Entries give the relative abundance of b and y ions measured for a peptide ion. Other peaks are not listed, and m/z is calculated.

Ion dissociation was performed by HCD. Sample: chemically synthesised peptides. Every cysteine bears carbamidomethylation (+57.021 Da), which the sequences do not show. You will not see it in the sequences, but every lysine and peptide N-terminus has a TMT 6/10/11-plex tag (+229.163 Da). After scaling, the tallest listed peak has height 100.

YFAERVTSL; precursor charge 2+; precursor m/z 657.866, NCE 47
132.10 26 y1
219.13 28 y2
393.23 100 b1
448.75 15 b5(2+)
540.30 95 b2
575.35 15 y5
611.34 87 b3
740.38 55 b4
775.43 6 y7
922.50 10 y8

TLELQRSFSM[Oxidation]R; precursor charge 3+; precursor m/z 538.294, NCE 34
175.12 34 y1
278.63 1 y4(2+)
331.22 14 b1
409.19 3 y3
444.30 32 b2
485.80 19 b6(2+)
520.77 15 y8(2+)
529.31 10 b7(2+)
556.25 4 y4
573.34 100 b3
602.85 10 b8(2+)
643.29 10 y5
646.36 27 b9(2+)
686.43 26 b4
719.88 10 b10(2+)
814.49 8 b5

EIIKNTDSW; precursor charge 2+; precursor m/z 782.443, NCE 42
205.10 5 y1
292.13 3 y2
359.21 100 b1
471.82 8 b4(2+)
472.30 67 b2
528.84 7 b5(2+)
579.37 3 b6(2+)
585.38 31 b3
636.88 22 b7(2+)
680.40 2 b8(2+)
979.50 6 y6
1092.59 3 y7
1205.67 3 y8

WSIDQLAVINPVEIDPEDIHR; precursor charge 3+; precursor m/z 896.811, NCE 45
175.12 36 y1
312.18 8 y2
416.25 18 b1
425.26 40 y3
503.28 33 b2
540.29 12 y4
616.37 33 b3
669.33 2 y5
731.39 84 b4
766.38 80 y6
859.45 100 b5
881.41 3 y7
972.54 25 b6
994.50 2 y8
1043.57 25 b7
1123.54 3 y9
1142.64 4 b8
1319.66 2 y11

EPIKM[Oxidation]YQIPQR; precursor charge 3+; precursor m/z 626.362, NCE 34
175.12 58 y1
303.18 2 y2
359.21 100 b1
400.23 36 y3
456.27 4 b2
463.81 25 b4(2+)
513.31 9 y4
537.33 11 b5(2+)
569.35 4 b3
618.86 10 b6(2+)
641.37 9 y5
682.89 24 b7(2+)
739.43 18 b8(2+)
759.94 22 y10(2+)
804.44 9 y6
851.98 6 b10(2+)

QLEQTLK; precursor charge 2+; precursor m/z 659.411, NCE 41
358.23 100 b1
376.28 67 y1
471.31 40 b2
489.36 37 y2
590.41 33 y3
600.36 45 b3
718.47 28 y4
728.41 37 b4
829.46 33 b5
847.51 27 y5
942.55 9 b6
960.59 32 y6

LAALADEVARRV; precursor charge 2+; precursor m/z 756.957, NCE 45
274.19 26 y2
343.25 100 b1
414.29 83 b2
430.29 5 y3
485.33 76 b3
501.33 4 y4
598.41 39 b4
600.39 9 y5
620.37 8 b10(2+)
669.45 17 b5
698.42 14 b11(2+)
729.44 23 y6
784.48 55 b6
844.46 5 y7
913.52 31 b7
915.50 7 y8
1012.59 13 b8
1083.62 10 b9
1099.62 6 y10
1170.66 6 y11
1239.73 8 b10

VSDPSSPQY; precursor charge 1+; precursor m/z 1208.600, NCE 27
329.24 6 b1
407.19 11 y3
416.27 4 b2
494.22 2 y4
531.30 100 b3
628.35 2 b4
678.31 13 y6
715.38 10 b5
793.34 2 y7
802.41 48 b6
880.37 3 y8
1027.53 14 b8